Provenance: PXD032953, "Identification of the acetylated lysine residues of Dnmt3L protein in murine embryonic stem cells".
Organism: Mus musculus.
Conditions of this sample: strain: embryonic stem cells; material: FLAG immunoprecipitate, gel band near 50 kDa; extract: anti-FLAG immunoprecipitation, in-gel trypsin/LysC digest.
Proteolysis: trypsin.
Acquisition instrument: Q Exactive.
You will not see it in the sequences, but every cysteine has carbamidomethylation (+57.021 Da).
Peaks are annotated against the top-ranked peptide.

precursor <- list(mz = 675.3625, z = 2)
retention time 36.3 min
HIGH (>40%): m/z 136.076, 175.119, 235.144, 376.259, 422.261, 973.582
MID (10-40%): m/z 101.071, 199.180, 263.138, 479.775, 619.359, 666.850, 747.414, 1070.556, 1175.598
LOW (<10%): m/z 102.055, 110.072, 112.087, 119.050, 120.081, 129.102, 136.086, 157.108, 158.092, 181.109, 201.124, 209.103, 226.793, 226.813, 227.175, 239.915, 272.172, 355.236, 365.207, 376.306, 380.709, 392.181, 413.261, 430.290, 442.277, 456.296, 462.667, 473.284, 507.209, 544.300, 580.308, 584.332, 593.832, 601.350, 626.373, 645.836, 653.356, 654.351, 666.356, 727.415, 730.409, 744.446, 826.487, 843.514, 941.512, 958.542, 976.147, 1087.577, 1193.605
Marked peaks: imm(E) at 102.055 | imm(R-NH3) at 112.087 | imm(Y) at 136.076 | y1-H2O at 157.108 | y1-NH3 at 158.092 | y1 at 175.119 | VT internal at 201.124 | a2 at 235.144 | b2 at 263.138 | b3 at 392.181 | y3-NH3 at 413.261 | y7++ at 422.261 | y3 at 430.290 | y8++ at 479.775 | b4 at 507.209 | y9++ at 544.300 | y10++ at 593.832 | y5-NH3 at 626.373 | parent-H2O++ at 666.356 | parent-NH3++ at 666.850 | y6-NH3 at 727.415 | y6 at 744.446 | y7-NH3 at 826.487 | y7 at 843.514 | y8-NH3 at 941.512 | y8 at 958.542 | y9-NH3 at 1070.556 | y9 at 1087.577 | b10 at 1175.598
Rank 1: YVEDVTNVVRR
Estimated probability: 99%
PTMs: none
Mass error: +0.4 ppm
Matched intensity: 58%
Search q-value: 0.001
Protein: DNA (cytosine-5)-methyltransferase 3-like (Dnmt3l, Q9CWR8)
Neutral mass: 1348.710 Da
Order not fixed by the main ion series: T6-V8, V9-R10